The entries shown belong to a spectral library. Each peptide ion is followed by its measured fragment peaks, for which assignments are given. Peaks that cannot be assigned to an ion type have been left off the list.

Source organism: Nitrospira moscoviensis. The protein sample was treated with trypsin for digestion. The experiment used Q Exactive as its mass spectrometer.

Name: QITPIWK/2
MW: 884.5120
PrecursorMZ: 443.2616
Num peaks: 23
70.07 40 Imm-P
74.06 34 Imm-T
84.04 12 Imm-Q-NH3
84.08 28 Imm-K-NH3
86.10 100 Imm-L/I
101.07 8 a1
129.10 35 y1-H2O
130.09 17 y1-NH3
147.11 28 y1
159.09 27 Imm-W
214.15 10 a2
224.14 5 b2-H2O
242.15 5 b2
272.17 10 y4²⁺
316.17 9 y2-NH3
325.18 9 b3-H2O
326.17 8 b3-NH3
333.19 25 y2
434.26 6 prec-H2O²⁺
446.27 9 y3
535.32 7 b5-H2O
543.33 13 y4
644.37 6 y5
Assignment confidence: 99%